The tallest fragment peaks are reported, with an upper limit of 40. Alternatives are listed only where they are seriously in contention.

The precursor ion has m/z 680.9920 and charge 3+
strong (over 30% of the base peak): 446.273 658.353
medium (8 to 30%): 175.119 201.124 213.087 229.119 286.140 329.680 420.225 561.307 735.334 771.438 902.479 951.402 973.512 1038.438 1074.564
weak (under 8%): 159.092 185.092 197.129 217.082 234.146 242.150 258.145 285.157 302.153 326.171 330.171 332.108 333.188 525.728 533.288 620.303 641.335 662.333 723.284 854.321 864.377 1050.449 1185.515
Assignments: [(175.119, "y1"), (185.092, "internal PD-CO"), (201.124, "a2"), (213.087, "internal PD"), (229.119, "b2"), (326.171, "internal LPD"), (329.680, "y6 2+"), (332.108, "internal SDE"), (333.188, "y3"), (446.273, "y4"), (658.353, "y6"), (723.284, "b6"), (771.438, "y7"), (854.321, "b7"), (902.479, "y8"), (973.512, "y9"), (1050.449, "b9-H2O"), (1074.564, "y10")]
Proposed sequence: VEYSDEMLTAMLPDIASR, very strong, 99%
PTMs: none
Formula: C87H141N21O31S2
Monoisotopic mass: 2039.9544 Da
Error: -0.1 ppm
Intensity explained: 67%
Precursor neutral mass: 2039.954 Da
Residues the ladder does not order: V1-E2, Y3-E6, P13-D14, A16-S17

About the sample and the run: The digestion used trypsin. Precursors were fragmented using HCD.